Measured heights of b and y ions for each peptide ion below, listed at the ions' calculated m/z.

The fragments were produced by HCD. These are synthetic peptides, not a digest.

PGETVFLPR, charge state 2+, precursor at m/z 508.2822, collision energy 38
155.081 61 b_2
175.119 24 y_1
272.172 29 y_2
284.124 36 b_3
385.172 14 b_4
385.256 14 y_3
484.240 2 b_5
532.324 59 y_4
631.393 32 y_5
732.440 47 y_6
861.483 28 y_7
918.504 100 y_8

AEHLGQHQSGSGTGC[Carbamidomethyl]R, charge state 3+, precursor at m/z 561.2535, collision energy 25
201.087 7 b_2
338.146 54 b_3
387.188 16 b_7(2+)
392.171 4 y_3
451.217 100 b_8(2+)
455.196 16 y_9(2+)
494.733 27 b_9(2+)
523.244 8 b_10(2+)
523.725 35 y_10(2+)
550.240 20 y_5
566.760 15 b_11(2+)
616.265 76 y_12(2+)
637.272 21 y_6
645.795 6 b_13(2+)
672.807 86 y_13(2+)
694.294 41 y_7
741.337 53 y_14(2+)
773.369 29 b_7
781.326 90 y_8
909.384 7 y_9

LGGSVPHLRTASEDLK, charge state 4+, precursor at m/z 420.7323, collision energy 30
147.113 17 y_1
171.113 4 b_2
228.134 1 b_3
260.197 36 y_2
375.224 2 y_3
390.547 2 y_10(3+)
422.898 12 y_11(3+)
455.921 1 y_12(3+)
460.246 1 y_8(2+)
484.932 1 y_13(3+)
503.939 1 y_14(3+)
516.788 4 y_9(2+)
522.946 3 y_15(3+)
585.317 10 y_10(2+)
591.298 2 y_5
633.844 100 y_11(2+)
648.346 1 b_7
683.378 4 y_12(2+)
710.863 1 b_14(2+)
726.894 4 y_13(2+)
763.383 1 y_7
919.484 1 y_8
1032.568 2 y_9
1169.627 1 y_10

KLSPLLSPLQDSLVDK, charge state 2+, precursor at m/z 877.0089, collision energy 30
147.113 28 y_1
242.186 28 b_2
262.140 69 y_2
329.218 70 b_3
361.208 34 y_3
426.271 1 b_4
474.292 9 y_4
507.777 3 y_9(2+)
539.355 20 b_5
551.293 1 y_10(2+)
561.324 47 y_5
596.850 4 b_11(2+)
640.366 14 b_12(2+)
652.439 57 b_6
664.377 1 y_12(2+)
676.351 15 y_6
696.909 5 b_13(2+)
712.903 25 y_13(2+)
739.471 42 b_7
746.443 1 b_14(2+)
756.419 32 y_14(2+)
803.956 3 b_15(2+)
804.410 14 y_7
812.961 2 y_15(2+)
917.494 5 y_8
949.608 9 b_9
1014.547 100 y_9
1077.667 8 b_10
1101.579 97 y_10
1192.694 17 b_11
1214.663 34 y_11
1279.726 12 b_12
1327.747 9 y_12
1392.810 14 b_13
1424.800 69 y_13
1491.878 15 b_14
1511.832 29 y_14
1606.905 8 b_15
1624.916 9 y_15

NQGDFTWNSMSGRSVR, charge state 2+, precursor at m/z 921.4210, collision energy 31
175.119 18 y_1
243.109 12 b_2
361.219 4 y_3
415.157 3 b_4
590.288 2 y_10(2+)
640.812 3 y_11(2+)
714.346 100 y_12(2+)
800.370 4 y_14(2+)
879.447 4 y_8
993.489 3 y_9

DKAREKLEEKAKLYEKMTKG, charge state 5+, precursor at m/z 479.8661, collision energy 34
204.134 97 y_2
218.615 12 y_4(2+)
236.137 5 b_4(2+)
244.129 15 b_2
282.662 27 y_5(2+)
300.659 5 b_5(2+)
305.182 77 y_3
315.166 9 b_3
347.184 7 y_6(2+)
364.706 19 b_6(2+)
366.539 3 y_9(3+)
390.218 15 y_10(3+)
409.895 13 b_10(3+)
421.248 32 b_7(2+)
428.715 20 y_7(2+)
432.916 20 y_11(3+)
433.574 19 b_11(3+)
436.222 100 y_4
471.267 20 b_4
475.931 15 y_12(3+)
476.272 89 b_12(3+)
485.769 56 b_8(2+)
513.967 20 b_13(3+)
549.305 34 y_9(2+)
550.291 34 b_9(2+)
556.639 12 y_14(3+)
564.317 39 y_5
568.321 25 b_14(3+)
584.823 26 y_10(2+)
600.310 20 b_5
611.335 30 b_15(3+)
614.338 25 b_10(2+)
648.871 12 y_11(2+)
654.034 8 b_16(3+)
693.360 18 y_6
713.392 6 y_12(2+)
713.904 12 b_12(2+)
728.405 16 b_6
731.396 9 b_18(3+)
770.446 9 b_13(2+)
856.423 19 y_7
969.507 8 y_8
970.532 9 b_8

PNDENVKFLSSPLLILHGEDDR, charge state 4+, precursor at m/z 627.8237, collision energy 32
175.119 69 y_1
212.103 18 b_2
290.146 85 y_2
327.130 18 b_3
364.652 54 y_6(2+)
421.194 18 y_7(2+)
456.173 13 b_4
472.727 13 b_8(2+)
570.215 37 b_5
591.237 94 y_5
639.346 58 y_11(2+)
669.284 44 b_6
682.862 28 y_12(2+)
721.370 27 b_13(2+)
726.378 66 y_13(2+)
728.296 100 y_6
766.397 35 y_20(3+)
782.920 40 y_14(2+)
804.412 45 y_21(3+)
841.380 82 y_7
856.454 41 y_15(2+)
920.502 21 y_16(2+)
954.464 49 y_8
1067.548 17 y_9

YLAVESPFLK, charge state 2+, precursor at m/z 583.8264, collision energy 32
147.113 5 y_1
260.197 5 y_2
277.155 47 b_2
348.192 18 b_3
407.265 1 y_3
504.318 25 y_4
591.350 22 y_5
720.393 30 y_6
819.461 28 y_7
890.498 100 y_8
1003.582 8 y_9

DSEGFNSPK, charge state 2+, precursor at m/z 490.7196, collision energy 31
147.113 8 y_1
203.066 38 b_2
244.166 64 y_2
296.658 1 y_5(2+)
331.198 36 y_3
332.109 3 b_3
389.130 3 b_4
445.241 11 y_4
536.199 2 b_5
592.309 16 y_5
649.330 100 y_6
778.373 47 y_7
865.405 11 y_8

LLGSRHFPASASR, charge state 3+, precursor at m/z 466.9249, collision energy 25
175.119 2 y_1
227.175 7 b_2
262.151 1 y_2
284.197 1 b_3
294.659 35 y_6(2+)
332.698 4 b_6(2+)
368.193 4 y_7(2+)
406.232 17 b_7(2+)
420.220 8 y_4
436.722 1 y_8(2+)
454.759 2 b_8(2+)
490.277 3 b_9(2+)
491.257 7 y_5
514.773 1 y_9(2+)
527.330 1 b_5
533.793 1 b_10(2+)
558.289 2 y_10(2+)
586.800 100 y_11(2+)
588.310 36 y_6
643.342 33 y_12(2+)
664.389 16 b_6
735.378 1 y_7
811.457 16 b_7
872.437 1 y_8

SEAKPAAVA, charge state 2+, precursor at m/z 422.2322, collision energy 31
189.123 16 y_2
217.082 30 b_2
288.119 11 b_3
292.656 2 b_6(2+)
328.174 3 b_7(2+)
378.716 2 y_8(2+)
416.214 5 b_4
428.250 16 y_5
513.267 3 b_5
556.345 4 y_6
584.304 9 b_6
655.341 100 b_7
754.409 5 b_8

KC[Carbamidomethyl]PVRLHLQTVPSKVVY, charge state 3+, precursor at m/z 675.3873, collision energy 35
182.081 100 y_1
243.131 11 b_4(2+)
281.150 36 y_2
289.133 49 b_2
446.253 10 b_7(2+)
446.761 6 y_8(2+)
502.795 11 b_8(2+)
508.313 3 y_4
566.824 14 b_9(2+)
567.332 22 y_10(2+)
595.345 10 y_5
617.348 30 b_10(2+)
641.355 4 b_5
666.882 46 b_11(2+)
692.398 11 y_6
692.403 11 y_12(2+)
715.408 5 b_12(2+)
758.924 9 b_13(2+)
822.972 5 b_14(2+)
891.498 6 b_7
1332.757 8 b_11

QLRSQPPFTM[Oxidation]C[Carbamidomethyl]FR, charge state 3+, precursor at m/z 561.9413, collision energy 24
175.119 3 y_1
307.174 16 b_5(2+)
315.130 1 y_4(2+)
322.187 3 y_2
355.701 30 b_6(2+)
365.654 14 y_5(2+)
404.227 24 b_7(2+)
477.761 9 b_8(2+)
482.218 10 y_3
485.283 4 b_4
487.715 5 y_7(2+)
528.285 7 b_9(2+)
536.241 100 y_8(2+)
613.342 96 b_5
629.253 15 y_4
710.394 2 b_6
721.837 5 y_11(2+)
730.301 41 y_5
778.379 3 y_12(2+)
877.370 20 y_6
954.516 6 b_8
974.422 37 y_7
1071.475 5 y_8